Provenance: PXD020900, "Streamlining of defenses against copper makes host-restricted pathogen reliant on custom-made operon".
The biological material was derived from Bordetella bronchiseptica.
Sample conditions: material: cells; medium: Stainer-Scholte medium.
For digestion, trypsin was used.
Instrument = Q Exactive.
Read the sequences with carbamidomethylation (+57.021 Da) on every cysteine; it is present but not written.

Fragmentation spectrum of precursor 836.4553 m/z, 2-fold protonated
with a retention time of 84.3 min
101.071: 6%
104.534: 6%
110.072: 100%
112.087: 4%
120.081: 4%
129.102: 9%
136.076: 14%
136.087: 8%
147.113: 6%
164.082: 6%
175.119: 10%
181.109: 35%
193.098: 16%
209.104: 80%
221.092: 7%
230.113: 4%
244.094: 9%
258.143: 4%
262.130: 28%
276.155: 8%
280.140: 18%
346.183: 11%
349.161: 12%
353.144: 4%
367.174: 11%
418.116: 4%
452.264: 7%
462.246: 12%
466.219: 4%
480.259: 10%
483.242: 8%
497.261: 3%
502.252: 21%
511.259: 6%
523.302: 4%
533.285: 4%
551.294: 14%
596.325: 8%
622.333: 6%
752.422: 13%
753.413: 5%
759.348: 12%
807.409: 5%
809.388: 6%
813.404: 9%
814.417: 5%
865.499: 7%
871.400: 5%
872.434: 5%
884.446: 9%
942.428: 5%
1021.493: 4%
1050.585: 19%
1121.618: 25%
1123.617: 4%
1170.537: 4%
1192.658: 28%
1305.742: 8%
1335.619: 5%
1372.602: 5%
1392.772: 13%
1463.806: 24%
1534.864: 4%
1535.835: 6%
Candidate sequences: {"HAASLAAGQIGVLHGNR": "almost certain"}
PTMs: none | Molecular formula: C71H118N26O21 | Calculated mass: 1670.8965 Da | Mass error: -0.3 ppm | Protein match: Tryptophan synthase beta chain (trpB, Q7WD04) | Order taken from the database: G8-Q9, G11-V12, G15-N16
Marked peaks: 175.12 [y1]; 346.18 [y3]; 483.24 [y4]; 596.33 [y5]; 752.42 [y7]; 865.50 [y8]; 1050.59 [y10]; 1121.62 [y11]; 1192.66 [y12]; 1305.74 [y13]; 1392.77 [y14]; 1463.81 [y15]; 1534.86 [y16]; 209.10 [b2]; 280.14 [b3]; 367.17 [b4]; 480.26 [b5]; 551.29 [b6]; 622.33 [b7]; 807.41 [b9]; 466.22 [y4-17]; 262.13 [b3-18]; 349.16 [b4-18]; 462.25 [b5-18]; 533.29 [b6-18]; 181.11 [a2]; 452.26 [a5]; 523.30 [a6]; 230.11 [internal AAS]; 101.07 [immonium Q]; 110.07 [immonium H]; 112.09 [immonium R-17]